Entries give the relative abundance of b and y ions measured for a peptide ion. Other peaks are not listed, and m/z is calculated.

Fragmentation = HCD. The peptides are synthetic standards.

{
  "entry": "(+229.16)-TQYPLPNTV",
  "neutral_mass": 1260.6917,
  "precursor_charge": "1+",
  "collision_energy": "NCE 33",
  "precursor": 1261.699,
  "mzs": [1144.620, 1043.572, 832.477, 803.430, 719.393, 640.366, 622.340, 543.314, 459.276, 430.230, 331.218],
  "intensities": [0.03, 0.07, 0.71, 0.07, 0.23, 0.11, 1.00, 0.03, 0.57, 0.35, 0.14],
  "label": ["b8", "b7", "b5", "y7", "b4", "y6", "b3", "y5", "b2", "y4", "b1"]
}

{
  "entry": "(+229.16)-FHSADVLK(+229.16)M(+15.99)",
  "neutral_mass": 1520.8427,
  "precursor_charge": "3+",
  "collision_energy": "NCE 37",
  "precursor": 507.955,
  "mzs": [886.462, 850.491, 787.394, 735.464, 678.906, 672.367, 636.395, 601.330, 523.311, 514.298, 443.735, 394.200, 377.239, 336.687, 318.701, 301.168, 257.652, 166.053],
  "intensities": [0.06, 0.03, 0.36, 0.03, 0.02, 0.04, 0.12, 0.06, 0.22, 0.22, 0.05, 1.00, 0.14, 0.09, 0.01, 0.22, 0.20, 0.06],
  "label": ["b6", "y5", "b5", "y4", "b8^2", "b4", "y3", "b3", "y2", "b2", "b6^2", "b5^2", "b1", "b4^2", "y3^2", "b3^2", "b2^2", "y1"]
}

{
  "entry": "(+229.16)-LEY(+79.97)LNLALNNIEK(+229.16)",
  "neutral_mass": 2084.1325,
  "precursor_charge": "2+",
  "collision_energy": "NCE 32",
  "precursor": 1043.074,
  "mzs": [1742.893, 1709.871, 1613.850, 1580.829, 1467.745, 1370.820, 1353.702, 1257.736, 1239.659, 1143.693, 1126.575, 1055.538, 1030.609, 959.572, 942.453, 846.488, 828.411, 732.445, 715.327, 618.402, 505.318, 472.297, 376.276, 343.254],
  "intensities": [0.06, 0.09, 0.10, 0.11, 0.12, 0.14, 0.16, 0.27, 0.30, 0.25, 0.48, 0.61, 0.62, 0.57, 0.42, 0.49, 0.35, 0.33, 0.32, 0.26, 0.60, 0.56, 1.00, 0.54],
  "label": ["y12", "b12", "y11", "b11", "b10", "y10", "b9", "y9", "b8", "y8", "b7", "b6", "y7", "y6", "b5", "y5", "b4", "y4", "b3", "y3", "y2", "b2", "y1", "b1"]
}

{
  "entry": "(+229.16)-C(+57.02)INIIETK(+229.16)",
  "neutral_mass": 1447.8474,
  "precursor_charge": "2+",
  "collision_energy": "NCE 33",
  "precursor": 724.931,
  "mzs": [1073.586, 1059.661, 972.539, 946.577, 843.496, 832.534, 730.412, 719.450, 617.328, 606.366, 503.285, 477.323, 390.201, 376.276],
  "intensities": [0.05, 0.27, 0.35, 0.43, 0.47, 0.24, 0.85, 0.80, 0.72, 0.74, 0.50, 0.80, 1.00, 0.50],
  "label": ["b7", "y7", "b6", "y6", "b5", "y5", "b4", "y4", "b3", "y3", "b2", "y2", "b1", "y1"]
}

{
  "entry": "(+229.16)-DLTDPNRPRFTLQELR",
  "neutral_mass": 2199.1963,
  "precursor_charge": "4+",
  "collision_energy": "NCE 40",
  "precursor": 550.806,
  "mzs": [906.504, 763.931, 759.436, 715.405, 674.356, 658.388, 638.341, 619.343, 595.327, 580.333, 559.329, 545.304, 509.623, 477.272, 458.281, 417.246, 345.197, 288.203, 175.119],
  "intensities": [0.02, 0.02, 0.03, 0.01, 0.61, 0.06, 0.02, 0.02, 0.02, 0.10, 0.08, 0.10, 1.00, 0.01, 0.12, 0.04, 0.23, 0.33, 0.24],
  "label": ["y7", "y12^2", "y6", "y11^2", "b4", "y5", "b14^3", "y15^3", "b13^3", "y9^2", "b3", "y4", "y12^3", "y11^3", "b2", "y3", "b1", "y2", "y1"]
}

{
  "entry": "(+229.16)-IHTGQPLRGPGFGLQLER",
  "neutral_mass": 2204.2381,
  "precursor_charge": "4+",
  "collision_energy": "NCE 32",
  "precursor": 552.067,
  "mzs": [1073.574, 919.500, 895.007, 863.494, 830.978, 812.950, 784.439, 774.436, 766.441, 745.925, 720.410, 715.410, 672.391, 671.883, 658.388, 638.382, 615.341, 597.007, 595.354, 581.361, 554.321, 545.304, 516.626, 497.619, 480.609, 480.313, 448.596, 417.246, 383.724, 343.254, 329.698, 319.695, 304.162, 291.184, 273.156, 240.660, 175.119],
  "intensities": [0.03, 0.01, 0.02, 0.06, 0.07, 0.22, 0.10, 0.22, 0.07, 0.04, 1.00, 0.08, 0.10, 0.04, 0.04, 0.09, 0.01, 0.02, 0.01, 0.02, 0.01, 0.20, 0.06, 0.01, 0.05, 0.19, 0.01, 0.12, 0.23, 0.08, 0.02, 0.09, 0.04, 0.10, 0.02, 0.11, 0.09],
  "label": ["y10", "y8", "b15^2", "b6", "b14^2", "y15^2", "y14^2", "b13^2", "b5", "b12^2", "y13^2", "y6", "b11^2", "y12^2", "y5", "b4", "y11^2", "b15^3", "b9^2", "b3", "b14^3", "y4", "b13^3", "b12^3", "y13^3", "b2", "b11^3", "y3", "b5^2", "b1", "y5^2", "b4^2", "y2", "b3^2", "y4^2", "b2^2", "y1"]
}